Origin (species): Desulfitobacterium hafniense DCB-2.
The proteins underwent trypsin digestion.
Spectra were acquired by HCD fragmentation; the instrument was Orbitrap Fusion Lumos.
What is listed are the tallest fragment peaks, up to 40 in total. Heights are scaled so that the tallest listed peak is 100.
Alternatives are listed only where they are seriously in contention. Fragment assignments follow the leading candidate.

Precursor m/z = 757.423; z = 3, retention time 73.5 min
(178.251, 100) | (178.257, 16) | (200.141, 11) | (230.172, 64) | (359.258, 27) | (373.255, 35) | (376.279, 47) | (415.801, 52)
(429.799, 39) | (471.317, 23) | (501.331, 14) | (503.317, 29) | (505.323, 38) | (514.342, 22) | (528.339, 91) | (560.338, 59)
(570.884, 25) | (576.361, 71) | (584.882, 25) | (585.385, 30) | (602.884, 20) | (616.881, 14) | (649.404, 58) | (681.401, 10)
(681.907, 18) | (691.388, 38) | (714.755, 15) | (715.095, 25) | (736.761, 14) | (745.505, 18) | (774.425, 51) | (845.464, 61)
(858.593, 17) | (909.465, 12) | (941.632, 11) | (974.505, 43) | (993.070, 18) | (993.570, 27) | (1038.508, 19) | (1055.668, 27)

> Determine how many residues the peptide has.
Peptide length = 14 residues.

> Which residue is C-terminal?
K (lysine).

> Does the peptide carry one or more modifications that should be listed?
Yes, as follows: a TMT 6/10/11-plex tag on the N-terminus, a TMT 6/10/11-plex tag on K1, oxidation on M5, oxidation on M10 and a TMT 6/10/11-plex tag on K14.

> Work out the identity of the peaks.
y1 376.279
y2 505.323
y3 576.361
y4 691.388
y6 909.465
y7 1038.508
b3 745.505
b3++ 373.255
b4 858.593
b4++ 429.799
b5++ 503.317
b6++ 560.338
b7++ 616.881
b8++ 681.401
y5-CH4SO 774.425
y6-CH4SO 845.464
y7-CH4SO 974.505
b5-CH4SO 941.632
b6-CH4SO 1055.668
whole tag 230.172

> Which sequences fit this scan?
[TMT6plex]-K[TMT6plex]SAIM[Oxidation]NIEAM[Oxidation]DAEK[TMT6plex] - 99%

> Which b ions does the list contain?
b3, b4, b5, b6, b7 and b8.

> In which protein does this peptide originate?
4Fe-4S ferredoxin-type domain-containing protein (Dhaf_3083, B8G045), residues 528 to 541.

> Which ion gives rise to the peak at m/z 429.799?
Peak at m/z 429.799, assigned b4++: the first 4 residues (KSAI), charge 2+.